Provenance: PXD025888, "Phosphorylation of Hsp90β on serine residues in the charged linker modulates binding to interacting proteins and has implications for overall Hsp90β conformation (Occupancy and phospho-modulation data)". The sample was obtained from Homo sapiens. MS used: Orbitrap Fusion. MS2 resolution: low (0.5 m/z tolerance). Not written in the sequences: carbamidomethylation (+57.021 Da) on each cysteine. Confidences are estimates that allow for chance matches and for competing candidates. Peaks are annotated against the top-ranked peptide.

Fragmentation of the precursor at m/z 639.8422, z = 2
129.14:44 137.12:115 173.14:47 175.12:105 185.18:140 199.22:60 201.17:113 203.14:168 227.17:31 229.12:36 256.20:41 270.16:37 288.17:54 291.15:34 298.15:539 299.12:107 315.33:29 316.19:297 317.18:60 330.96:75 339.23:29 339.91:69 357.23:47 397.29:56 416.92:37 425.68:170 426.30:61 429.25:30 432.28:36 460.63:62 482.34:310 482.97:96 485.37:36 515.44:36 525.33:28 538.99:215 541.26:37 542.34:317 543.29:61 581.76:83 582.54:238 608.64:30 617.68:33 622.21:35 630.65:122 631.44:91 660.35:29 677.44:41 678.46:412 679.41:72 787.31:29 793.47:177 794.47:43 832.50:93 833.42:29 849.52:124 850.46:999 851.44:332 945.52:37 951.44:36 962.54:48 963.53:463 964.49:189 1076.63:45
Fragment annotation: 185.18 -> y1; 256.20 -> y2; 357.23 -> y3; 485.37 -> y4; 542.34 -> y5; 678.46 -> y6; 339.91 -> y6++; 793.47 -> y7; 397.29 -> y7++; 850.46 -> y8; 425.68 -> y8++; 963.53 -> y9; 482.34 -> y9++; 582.54 -> y11++; 203.14 -> b2; 316.19 -> b3; 429.25 -> b4; 794.47 -> b8; 339.23 -> y3-H2O; 525.33 -> y5-NH3; 660.35 -> y6-H2O; 832.50 -> y8-H2O; 945.52 -> y9-H2O; 298.15 -> b3-H2O; 175.12 -> a2; 288.17 -> a3; 538.99 -> y10++ or b11-H2O++; 630.65 -> precursor-H2O++; 543.29 -> y5 isotope; 679.41 -> y6 isotope; 851.44 -> y8 isotope; 964.49 -> y9 isotope
Peptide candidates:
#1 DSLLGDK[+8.0142]GQTAR[+10.0083] - 0.99
Modified residues: a heavy SILAC label on K7 and a heavy SILAC label on R12; Elemental formula: C39[13C]12H89N11[15N]6O20; Monoisotopic mass: 1277.6694 Da; Protein match: DNA replication licensing factor MCM7 (MCM7, P33993); Protein's organism: Homo sapiens; Observed mass: 1277.670 Da; Residues whose order the peaks leave open: none